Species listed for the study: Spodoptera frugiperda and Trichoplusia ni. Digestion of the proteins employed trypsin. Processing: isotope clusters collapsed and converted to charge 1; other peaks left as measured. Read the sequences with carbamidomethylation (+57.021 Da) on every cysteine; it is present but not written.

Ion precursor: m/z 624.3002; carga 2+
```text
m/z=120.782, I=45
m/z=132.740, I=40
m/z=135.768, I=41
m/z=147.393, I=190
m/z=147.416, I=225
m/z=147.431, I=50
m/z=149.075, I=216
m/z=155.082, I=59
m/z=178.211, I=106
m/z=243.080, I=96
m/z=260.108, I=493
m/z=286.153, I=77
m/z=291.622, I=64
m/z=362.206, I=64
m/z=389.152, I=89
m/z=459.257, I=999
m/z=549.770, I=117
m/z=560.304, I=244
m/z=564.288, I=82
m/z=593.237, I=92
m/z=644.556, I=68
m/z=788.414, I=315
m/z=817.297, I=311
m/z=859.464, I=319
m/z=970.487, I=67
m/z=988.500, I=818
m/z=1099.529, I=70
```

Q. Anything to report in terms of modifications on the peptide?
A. Negative.

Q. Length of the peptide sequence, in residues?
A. It contains 11 residues.

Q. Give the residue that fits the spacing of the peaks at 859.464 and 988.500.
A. That is a gap of 129.036, so it matches glutamate (E) (residue mass 129.043).

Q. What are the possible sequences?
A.
- MQEADITPSQK	secure

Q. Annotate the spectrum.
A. b2-NH3 (243.080) | b2 (260.108) | y3 (362.206) | b3 (389.152) | y4 (459.257) | y10-H2O++ (549.770) | y5 (560.304) | y7 (788.414) | y8 (859.464) | y9-H2O (970.487) | y9 (988.500) | y10-NH3 (1099.529)

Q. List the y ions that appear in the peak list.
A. y3, y4, y5, y7, y8 and y9.

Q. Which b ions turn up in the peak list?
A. b2 and b3.

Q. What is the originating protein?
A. Leucine-rich PPR motif-containing protein, mitochondrial-like (LOC113501818, A0A7E5WDZ9, Trichoplusia ni), residues 1016 to 1026.